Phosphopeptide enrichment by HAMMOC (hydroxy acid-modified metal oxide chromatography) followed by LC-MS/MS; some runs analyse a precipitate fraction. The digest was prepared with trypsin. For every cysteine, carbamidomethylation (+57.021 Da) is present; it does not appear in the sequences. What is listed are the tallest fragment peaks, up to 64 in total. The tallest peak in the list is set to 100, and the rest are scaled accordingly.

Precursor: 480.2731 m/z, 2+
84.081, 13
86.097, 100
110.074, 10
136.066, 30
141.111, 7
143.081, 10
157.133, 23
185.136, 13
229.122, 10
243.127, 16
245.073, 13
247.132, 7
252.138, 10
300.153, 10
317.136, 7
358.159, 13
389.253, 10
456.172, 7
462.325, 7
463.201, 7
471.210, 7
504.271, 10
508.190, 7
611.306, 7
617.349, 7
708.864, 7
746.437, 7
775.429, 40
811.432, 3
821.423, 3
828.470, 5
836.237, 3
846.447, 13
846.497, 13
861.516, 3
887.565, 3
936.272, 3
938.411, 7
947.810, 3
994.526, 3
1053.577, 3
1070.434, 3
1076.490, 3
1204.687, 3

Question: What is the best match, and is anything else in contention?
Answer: {"IASAIDEIK": "very strong, 99%"}

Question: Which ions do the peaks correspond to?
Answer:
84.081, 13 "imm(K-NH3)"
86.097, 100 "imm(L/I)"
110.074, 10 "unassigned"
136.066, 30 "unassigned"
141.111, 7 "unassigned"
143.081, 10 "unassigned"
157.133, 23 "a(2)"
185.136, 13 "b(2)"
229.122, 10 "internal ID"
243.127, 16 "unassigned"
245.073, 13 "unassigned"
247.132, 7 "unassigned"
252.138, 10 "unassigned"
300.153, 10 "internal AID"
317.136, 7 "unassigned"
358.159, 13 "internal IDE"
389.253, 10 "y(3)"
456.172, 7 "unassigned"
462.325, 7 "unassigned"
463.201, 7 "unassigned"
471.210, 7 "unassigned"
504.271, 10 "y(4)"
508.190, 7 "unassigned"
611.306, 7 "unassigned"
617.349, 7 "y(5)"
708.864, 7 "unassigned"
746.437, 7 "unassigned"
775.429, 40 "y(7)"
811.432, 3 "unassigned"
821.423, 3 "unassigned"
828.470, 5 "y(8)-H2O"
836.237, 3 "unassigned"
846.447, 13 "y(8)"
846.497, 13 "unassigned"
861.516, 3 "unassigned"
887.565, 3 "unassigned"
936.272, 3 "unassigned"
938.411, 7 "unassigned"
947.810, 3 "unassigned"
994.526, 3 "unassigned"
1053.577, 3 "unassigned"
1070.434, 3 "unassigned"
1076.490, 3 "unassigned"
1204.687, 3 "unassigned"

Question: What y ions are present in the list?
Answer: y3, y4, y5, y7 and y8.

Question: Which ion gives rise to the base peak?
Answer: At m/z 86.097: imm(L/I), corresponding to the immonium ion of leucine or isoleucine.

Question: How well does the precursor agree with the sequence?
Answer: Error in ppm: -1.9 (calculated m/z 480.2740).